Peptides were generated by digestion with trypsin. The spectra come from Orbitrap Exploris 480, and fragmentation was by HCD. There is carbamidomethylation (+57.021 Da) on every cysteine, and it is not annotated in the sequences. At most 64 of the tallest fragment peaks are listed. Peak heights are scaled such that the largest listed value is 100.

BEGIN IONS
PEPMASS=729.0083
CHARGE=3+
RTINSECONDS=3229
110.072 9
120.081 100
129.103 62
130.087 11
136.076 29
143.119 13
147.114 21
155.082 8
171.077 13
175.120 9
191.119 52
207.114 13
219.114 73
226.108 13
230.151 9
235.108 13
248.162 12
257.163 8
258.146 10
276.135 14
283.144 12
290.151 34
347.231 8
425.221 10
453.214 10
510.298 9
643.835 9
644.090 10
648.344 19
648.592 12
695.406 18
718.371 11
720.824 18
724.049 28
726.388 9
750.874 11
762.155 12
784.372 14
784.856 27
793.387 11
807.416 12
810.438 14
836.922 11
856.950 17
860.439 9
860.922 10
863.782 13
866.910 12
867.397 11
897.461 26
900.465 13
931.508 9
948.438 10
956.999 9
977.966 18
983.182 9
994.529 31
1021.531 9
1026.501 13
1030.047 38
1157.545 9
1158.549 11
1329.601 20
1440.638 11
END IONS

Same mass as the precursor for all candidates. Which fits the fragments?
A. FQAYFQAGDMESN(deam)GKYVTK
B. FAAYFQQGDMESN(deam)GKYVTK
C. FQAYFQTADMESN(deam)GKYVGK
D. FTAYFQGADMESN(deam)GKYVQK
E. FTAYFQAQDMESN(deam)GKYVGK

Final answer: B, FAAYFQQGDMESN(deam)GKYVTK.

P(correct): 0.99
Explained peaks: 147.114: y1+ +K, 248.162: y2+ +T, 347.231: y3+ +V, 510.298: y4+ +Y, 695.406: y6+ +GK, 810.438: y7+ +N(deam), 897.461: y8+ +S, 1026.501: y9+ +E, 1157.545: y10+ +M, 1329.601: y12+ +GD, 866.910: y15++ +FQQ, 948.438: y16++ +Y, 219.114: b2+ +FA, 290.151: b3+ +A, 453.214: b4+ +Y, 129.103: y1-H2O+, 130.087: y1-NH3+, 230.151: y2-H2O+, 1440.638: y13-NH3+, 720.824: y13-NH3++, 784.372: y14-H2O++, 784.856: y14-NH3++, 191.119: a2+, 425.221: a4+, 207.114: internal AY-CO, 235.108: internal AY, 276.135: internal FQ, 120.081: Imm-F, 136.076: Imm-Y, 1158.549: y10+ iso1